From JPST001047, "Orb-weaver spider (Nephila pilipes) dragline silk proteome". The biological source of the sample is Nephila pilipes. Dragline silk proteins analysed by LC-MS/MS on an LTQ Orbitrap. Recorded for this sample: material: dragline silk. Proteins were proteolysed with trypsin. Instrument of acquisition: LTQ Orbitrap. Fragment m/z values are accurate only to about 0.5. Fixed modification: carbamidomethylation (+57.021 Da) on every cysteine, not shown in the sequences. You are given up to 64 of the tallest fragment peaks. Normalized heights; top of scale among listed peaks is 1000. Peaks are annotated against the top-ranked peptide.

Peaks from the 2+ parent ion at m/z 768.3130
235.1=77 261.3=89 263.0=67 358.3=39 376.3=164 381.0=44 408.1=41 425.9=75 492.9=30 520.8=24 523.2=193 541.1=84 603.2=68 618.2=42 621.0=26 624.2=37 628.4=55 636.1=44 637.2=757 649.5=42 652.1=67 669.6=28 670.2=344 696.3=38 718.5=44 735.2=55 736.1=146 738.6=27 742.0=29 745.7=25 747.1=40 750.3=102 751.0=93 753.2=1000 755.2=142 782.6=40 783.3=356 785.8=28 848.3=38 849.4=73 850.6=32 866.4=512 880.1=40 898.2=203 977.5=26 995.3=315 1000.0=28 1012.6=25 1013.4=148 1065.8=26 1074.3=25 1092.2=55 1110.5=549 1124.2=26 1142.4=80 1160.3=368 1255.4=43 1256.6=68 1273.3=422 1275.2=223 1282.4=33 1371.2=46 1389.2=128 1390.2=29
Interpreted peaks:
| m/z | ion |
|---|---|
| 261.3 | y2 |
| 376.3 | y3 |
| 523.2 | y4 |
| 753.2 | y6 |
| 866.4 | y7 |
| 995.3 | y8 |
| 1110.5 | y9 |
| 1273.3 | y10 |
| 637.2 | y10 2+ |
| 263.0 | b2 |
| 425.9 | b3 |
| 541.1 | b4 |
| 670.2 | b5 |
| 783.3 | b6 |
| 898.2 | b7 |
| 1013.4 | b8 |
| 1160.3 | b9 |
| 1275.2 | b10 |
| 1389.2 | b11 |
| 735.2 | y6-H2O |
| 736.1 | y6-NH3 |
| 848.3 | y7-H2O |
| 849.4 | y7-NH3 |
| 977.5 | y8-H2O |
| 1255.4 | y10-H2O |
| 1256.6 | y10-NH3 |
| 408.1 | b3-H2O |
| 652.1 | b5-H2O |
| 880.1 | b7-H2O |
| 1142.4 | b9-H2O |
| 235.1 | a2 |
| 755.2 | a6 |
| 1390.2 | b11 isotope |
Interpretation: DFYDEIDDFDNK
Confidence in the match: 0.99
Other candidates: none close
Modified residues: none; Molecular formula: C68H90N14O27; Theoretical neutral mass: 1534.6100 Da; Matched intensity: 85%; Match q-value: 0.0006; Observed mass: 1534.611 Da; Residues whose order the peaks leave open: D1-F2